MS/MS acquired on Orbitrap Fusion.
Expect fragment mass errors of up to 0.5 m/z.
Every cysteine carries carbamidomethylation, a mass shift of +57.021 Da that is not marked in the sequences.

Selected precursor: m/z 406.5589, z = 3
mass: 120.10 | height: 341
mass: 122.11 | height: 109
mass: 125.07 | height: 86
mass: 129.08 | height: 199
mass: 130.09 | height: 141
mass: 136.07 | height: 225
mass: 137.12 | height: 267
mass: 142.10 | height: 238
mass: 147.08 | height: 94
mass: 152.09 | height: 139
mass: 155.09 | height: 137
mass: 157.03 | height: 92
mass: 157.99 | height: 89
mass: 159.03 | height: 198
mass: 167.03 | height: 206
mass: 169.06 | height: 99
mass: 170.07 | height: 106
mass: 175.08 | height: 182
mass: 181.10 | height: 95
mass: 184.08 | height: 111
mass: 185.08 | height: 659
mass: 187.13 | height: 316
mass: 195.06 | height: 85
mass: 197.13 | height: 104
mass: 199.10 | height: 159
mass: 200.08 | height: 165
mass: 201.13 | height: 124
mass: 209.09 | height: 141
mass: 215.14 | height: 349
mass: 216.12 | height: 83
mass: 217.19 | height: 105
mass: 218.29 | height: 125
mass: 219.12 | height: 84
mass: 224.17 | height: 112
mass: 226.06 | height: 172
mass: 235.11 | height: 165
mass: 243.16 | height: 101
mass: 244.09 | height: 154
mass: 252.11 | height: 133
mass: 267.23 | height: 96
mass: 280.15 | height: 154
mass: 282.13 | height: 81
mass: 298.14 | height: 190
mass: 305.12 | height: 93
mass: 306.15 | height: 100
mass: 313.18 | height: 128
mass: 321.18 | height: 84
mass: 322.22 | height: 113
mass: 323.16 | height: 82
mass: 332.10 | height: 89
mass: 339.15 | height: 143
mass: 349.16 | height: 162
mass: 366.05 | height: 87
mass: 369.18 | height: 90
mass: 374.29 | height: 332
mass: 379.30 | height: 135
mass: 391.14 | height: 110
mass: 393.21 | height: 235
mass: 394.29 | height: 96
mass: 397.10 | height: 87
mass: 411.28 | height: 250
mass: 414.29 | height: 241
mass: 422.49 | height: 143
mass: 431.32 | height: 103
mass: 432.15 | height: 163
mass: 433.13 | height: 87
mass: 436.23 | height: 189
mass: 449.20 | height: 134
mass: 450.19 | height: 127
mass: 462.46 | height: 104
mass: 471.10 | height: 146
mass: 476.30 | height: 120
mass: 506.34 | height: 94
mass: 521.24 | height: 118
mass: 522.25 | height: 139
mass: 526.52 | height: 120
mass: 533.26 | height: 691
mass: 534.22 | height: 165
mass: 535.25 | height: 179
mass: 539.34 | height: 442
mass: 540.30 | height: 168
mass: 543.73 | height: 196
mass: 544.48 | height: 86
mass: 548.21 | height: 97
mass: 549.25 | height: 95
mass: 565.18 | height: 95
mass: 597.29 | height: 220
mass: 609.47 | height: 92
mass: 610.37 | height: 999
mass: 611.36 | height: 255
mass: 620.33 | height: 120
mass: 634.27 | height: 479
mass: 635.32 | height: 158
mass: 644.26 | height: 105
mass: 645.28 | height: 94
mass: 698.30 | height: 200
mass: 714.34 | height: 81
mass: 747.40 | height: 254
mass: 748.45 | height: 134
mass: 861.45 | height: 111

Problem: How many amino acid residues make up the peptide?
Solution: Residue count: 10.

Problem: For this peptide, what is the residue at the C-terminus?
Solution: R = arginine.

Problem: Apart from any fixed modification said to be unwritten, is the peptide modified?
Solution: Yes; a heavy SILAC label on R10.

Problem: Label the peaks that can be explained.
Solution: 185.08 [y1], 215.14 [a2], 243.16 [b2], 280.15 [y2-H2O], 298.14 [y2], 339.15 [b3-H2O], 374.29 [y6(2+)], 411.28 [y3], 431.32 [y7(2+)], 471.10 [b4], 539.34 [y4], 540.30 [y4 M+1], 610.37 [y5], 611.36 [y5 M+1], 747.40 [y6], 748.45 [y6 M+1], 861.45 [y7]

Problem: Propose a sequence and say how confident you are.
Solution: LENNHAQLLR[Label:13C(6)15N(4)]
Assignment confidence: very high, 99%

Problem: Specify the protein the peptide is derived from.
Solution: Caveolae-associated protein 2 (CAVIN2, O95810), residues 142 to 151.

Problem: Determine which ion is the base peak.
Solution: m/z 610.37 is y5: the last 5 residues (AQLLR), charge 1+.

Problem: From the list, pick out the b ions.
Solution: b2 and b4.